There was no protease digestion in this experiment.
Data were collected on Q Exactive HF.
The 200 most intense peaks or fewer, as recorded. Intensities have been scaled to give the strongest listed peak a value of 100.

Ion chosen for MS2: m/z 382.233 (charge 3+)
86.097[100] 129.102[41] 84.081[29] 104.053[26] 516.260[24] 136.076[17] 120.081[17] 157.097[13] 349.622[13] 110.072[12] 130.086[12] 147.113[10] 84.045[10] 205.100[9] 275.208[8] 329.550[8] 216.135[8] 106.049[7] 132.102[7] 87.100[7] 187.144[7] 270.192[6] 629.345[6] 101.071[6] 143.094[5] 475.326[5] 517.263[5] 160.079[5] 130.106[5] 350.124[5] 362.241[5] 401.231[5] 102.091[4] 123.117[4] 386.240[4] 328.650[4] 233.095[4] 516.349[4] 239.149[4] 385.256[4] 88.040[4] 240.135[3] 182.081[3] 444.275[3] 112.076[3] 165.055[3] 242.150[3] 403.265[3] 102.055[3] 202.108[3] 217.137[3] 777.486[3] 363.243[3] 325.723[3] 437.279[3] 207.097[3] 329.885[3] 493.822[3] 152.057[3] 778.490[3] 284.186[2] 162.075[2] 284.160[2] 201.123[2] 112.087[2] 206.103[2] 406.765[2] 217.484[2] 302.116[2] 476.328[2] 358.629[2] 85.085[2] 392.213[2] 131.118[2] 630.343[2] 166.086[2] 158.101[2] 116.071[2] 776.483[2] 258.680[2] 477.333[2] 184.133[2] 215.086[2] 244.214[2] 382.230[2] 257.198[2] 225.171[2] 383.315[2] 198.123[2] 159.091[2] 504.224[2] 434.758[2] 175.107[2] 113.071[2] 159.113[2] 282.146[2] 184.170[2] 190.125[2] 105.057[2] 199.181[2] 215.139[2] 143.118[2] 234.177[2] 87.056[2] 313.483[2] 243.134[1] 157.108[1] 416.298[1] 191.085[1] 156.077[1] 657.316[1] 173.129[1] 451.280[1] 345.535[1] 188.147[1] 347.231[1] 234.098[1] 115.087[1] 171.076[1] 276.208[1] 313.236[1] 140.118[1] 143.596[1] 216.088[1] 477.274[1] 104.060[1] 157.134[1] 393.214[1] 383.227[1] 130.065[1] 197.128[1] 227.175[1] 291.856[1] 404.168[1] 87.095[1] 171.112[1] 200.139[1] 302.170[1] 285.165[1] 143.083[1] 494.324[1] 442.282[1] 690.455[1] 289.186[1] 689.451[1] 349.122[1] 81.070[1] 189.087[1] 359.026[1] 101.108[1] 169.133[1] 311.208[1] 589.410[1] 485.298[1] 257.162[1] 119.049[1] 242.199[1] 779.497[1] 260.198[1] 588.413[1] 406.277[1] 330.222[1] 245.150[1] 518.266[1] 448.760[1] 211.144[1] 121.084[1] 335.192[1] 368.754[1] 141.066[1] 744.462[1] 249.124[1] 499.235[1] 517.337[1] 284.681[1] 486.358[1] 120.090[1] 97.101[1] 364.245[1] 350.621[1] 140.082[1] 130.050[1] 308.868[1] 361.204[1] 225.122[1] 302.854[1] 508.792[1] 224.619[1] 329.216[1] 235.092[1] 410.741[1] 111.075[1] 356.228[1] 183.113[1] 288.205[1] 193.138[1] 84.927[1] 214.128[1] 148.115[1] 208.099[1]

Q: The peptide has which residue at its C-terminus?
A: The residue is lysine (K).

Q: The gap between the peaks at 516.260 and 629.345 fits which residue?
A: The spacing of 113.085 matches leucine or isoleucine (L/I), whose residue mass is 113.084.

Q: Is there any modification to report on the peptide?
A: Negative.

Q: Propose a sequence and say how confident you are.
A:
1) RLMDLLQKK	very high

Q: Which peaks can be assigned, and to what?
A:
ion	m/z
y1	147.113
y2	275.208
y3	403.265
y4	516.349
y4²⁺	258.680
y6	744.462
b2	270.192
b3	401.231
b3²⁺	201.123
b4	516.260
b5	629.345
y1-H2O	129.102
y1-NH3	130.086
y2-H2O	257.198
y3-H2O	385.256
y3-NH3	386.240
b4-NH3	499.235
a2	242.199
parent³⁺	382.230
Imm-Q-NH3	84.045
Imm-K-NH3	84.081
Imm-L/I	86.097
Imm-D	88.040
Imm-Q	101.071
Imm-K	101.108
Imm-M	104.053
Imm-R-NH3	112.087
Imm-K-NH3 iso1	85.085
Imm-L/I iso1	87.100
Imm-M iso1	105.057
y1 iso1	148.115
y2 iso1	276.208
b4 iso1	517.263
b4 iso2	518.266
b5 iso1	630.343

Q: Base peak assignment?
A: Peak m/z 86.097 -> Imm-L/I: the immonium ion of leucine or isoleucine.

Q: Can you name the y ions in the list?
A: y1, y2, y3, y4 and y6.

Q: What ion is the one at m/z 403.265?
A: The identity of the m/z 403.265 peak is y3: the last 3 residues (QKK), charge 1+.

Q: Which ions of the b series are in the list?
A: b2, b3, b4 and b5.